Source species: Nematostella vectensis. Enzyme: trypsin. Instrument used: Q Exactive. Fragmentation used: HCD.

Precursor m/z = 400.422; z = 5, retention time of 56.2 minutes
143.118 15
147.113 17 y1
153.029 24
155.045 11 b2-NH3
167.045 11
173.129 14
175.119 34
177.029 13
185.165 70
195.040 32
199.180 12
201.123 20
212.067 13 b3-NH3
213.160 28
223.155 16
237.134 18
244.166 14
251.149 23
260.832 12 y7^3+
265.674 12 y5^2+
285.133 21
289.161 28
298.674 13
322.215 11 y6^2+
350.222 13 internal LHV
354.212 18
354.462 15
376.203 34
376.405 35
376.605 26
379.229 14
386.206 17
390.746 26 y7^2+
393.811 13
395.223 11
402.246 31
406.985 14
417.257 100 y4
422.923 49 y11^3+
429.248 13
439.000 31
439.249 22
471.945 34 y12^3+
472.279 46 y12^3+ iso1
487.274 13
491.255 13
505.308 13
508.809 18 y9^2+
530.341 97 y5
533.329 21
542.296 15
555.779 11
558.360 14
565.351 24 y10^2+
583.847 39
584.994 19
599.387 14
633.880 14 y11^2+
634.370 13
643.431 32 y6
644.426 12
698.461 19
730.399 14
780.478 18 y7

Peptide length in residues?
Peptide length = 18 residues.

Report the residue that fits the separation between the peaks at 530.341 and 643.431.
The gap comes to 113.090. The residue that fits is leucine or isoleucine (L/I), residue mass 113.084.

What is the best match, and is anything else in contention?
NGGQEVFHLHVHILGGRK [very high]